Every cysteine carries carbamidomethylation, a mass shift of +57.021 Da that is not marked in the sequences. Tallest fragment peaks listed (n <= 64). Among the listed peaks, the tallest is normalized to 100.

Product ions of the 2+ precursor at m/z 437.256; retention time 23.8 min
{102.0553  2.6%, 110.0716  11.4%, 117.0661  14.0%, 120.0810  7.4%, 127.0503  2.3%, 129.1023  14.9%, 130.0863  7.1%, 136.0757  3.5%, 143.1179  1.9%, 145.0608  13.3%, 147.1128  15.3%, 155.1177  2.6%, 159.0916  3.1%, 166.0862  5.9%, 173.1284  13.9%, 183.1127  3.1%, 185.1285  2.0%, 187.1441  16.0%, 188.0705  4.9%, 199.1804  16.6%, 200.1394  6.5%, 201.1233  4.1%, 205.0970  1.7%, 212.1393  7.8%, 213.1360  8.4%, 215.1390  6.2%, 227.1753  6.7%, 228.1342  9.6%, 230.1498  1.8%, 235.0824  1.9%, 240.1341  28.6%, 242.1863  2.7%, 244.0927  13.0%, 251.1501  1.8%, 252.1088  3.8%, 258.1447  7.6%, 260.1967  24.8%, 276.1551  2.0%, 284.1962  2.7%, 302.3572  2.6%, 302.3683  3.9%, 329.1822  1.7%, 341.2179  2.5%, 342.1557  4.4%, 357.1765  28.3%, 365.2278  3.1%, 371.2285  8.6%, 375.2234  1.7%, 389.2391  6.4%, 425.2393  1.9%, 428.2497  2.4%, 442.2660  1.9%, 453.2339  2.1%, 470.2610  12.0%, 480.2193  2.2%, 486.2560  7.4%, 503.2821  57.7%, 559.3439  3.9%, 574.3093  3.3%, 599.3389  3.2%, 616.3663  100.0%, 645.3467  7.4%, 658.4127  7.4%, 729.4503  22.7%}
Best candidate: GSIINELK
How sure: secure, 99%
PTMs: none
Calculated monoisotopic mass: 872.4967 Da
Bond coverage: 6 of 7
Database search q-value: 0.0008
Precursor neutral mass: 872.497 Da
Fragment annotation:
ion	m/z
y5	616.37
y4	503.28
b3-H2O	240.13
internal-INE	357.18
y2	260.20
y6	729.45
internal-II-CO	199.18
y1	147.11
y1-H2O	129.10
a2	117.07
internal-SI-CO	173.13
b2	145.06
internal-NE	244.09
internal-IINE	470.26
internal-IN	228.13
b4	371.23
b3	258.14
y4-NH3	486.26
y1-NH3	130.09
internal-II	227.18
internal-IN-CO	200.14
y3	389.24
internal-SI	201.12
y5-NH3	599.34
internal-SI-H2O	183.11
y6²⁺	365.23
y2-H2O	242.19
immonium E	102.06
internal-IIN	341.22
p-H2O²⁺	428.25
b2-H2O	127.05
a3	230.15

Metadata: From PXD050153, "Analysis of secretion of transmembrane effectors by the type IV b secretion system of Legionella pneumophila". The sample comes from Legionella pneumophila. The protein sample was treated with trypsin for digestion. Spectra from Q Exactive, fragmentation method HCD.